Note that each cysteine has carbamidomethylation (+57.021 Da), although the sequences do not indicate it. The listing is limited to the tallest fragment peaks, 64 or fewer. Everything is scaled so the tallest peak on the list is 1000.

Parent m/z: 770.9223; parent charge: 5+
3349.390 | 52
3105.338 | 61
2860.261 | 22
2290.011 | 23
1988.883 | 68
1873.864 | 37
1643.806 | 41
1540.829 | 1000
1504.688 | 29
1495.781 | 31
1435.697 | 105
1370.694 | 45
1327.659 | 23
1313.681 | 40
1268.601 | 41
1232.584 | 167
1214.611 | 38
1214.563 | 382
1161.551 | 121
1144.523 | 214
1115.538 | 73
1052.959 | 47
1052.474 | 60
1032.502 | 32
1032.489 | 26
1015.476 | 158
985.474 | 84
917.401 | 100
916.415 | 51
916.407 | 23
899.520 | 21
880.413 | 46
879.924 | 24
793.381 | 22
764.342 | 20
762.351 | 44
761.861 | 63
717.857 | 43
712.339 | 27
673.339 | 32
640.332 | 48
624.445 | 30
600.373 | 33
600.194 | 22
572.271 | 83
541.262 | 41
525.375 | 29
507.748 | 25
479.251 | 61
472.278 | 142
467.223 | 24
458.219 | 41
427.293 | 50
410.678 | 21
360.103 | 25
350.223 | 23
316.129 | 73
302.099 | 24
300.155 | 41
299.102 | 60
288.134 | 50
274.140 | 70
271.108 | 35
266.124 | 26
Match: WEGEDEDEDVKDNWDDDDDENKEEAEVKPEVK
Conf.: fairly confident
Theoretical neutral mass: 3849.5773 Da | Precursor error: -0.6 ppm | Explained intensity: 15% | Bonds covered: 13 of 31 | Measured neutral mass: 3849.575 Da | Order not fixed by the main ion series: W1-E2, G3-E4, D5-E6, D7-N13, D19-E24, A25-E26, P29-K32
Assigned peaks:
mz,ion
288.134,a_2
316.129,b_2
350.223,y_6^2
472.278,y_4
600.373,y_5
879.924,y_15^2
899.520,y_8
1052.474,y_18^2
1643.806,y_14
1873.864,y_16
1988.883,y_17
2290.011,y_19
3105.338,y_26
3349.390,y_28

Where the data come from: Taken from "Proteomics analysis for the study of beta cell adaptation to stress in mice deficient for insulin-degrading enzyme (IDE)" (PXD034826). organism=Mus musculus. Sample conditions: strain: NOD; material: pancreatic islets. Proteolysis was carried out with trypsin. Spectrometer: timsTOF. The peak lists were processed by MaxQuant, which moves fragments of known charge to their 1+ m/z.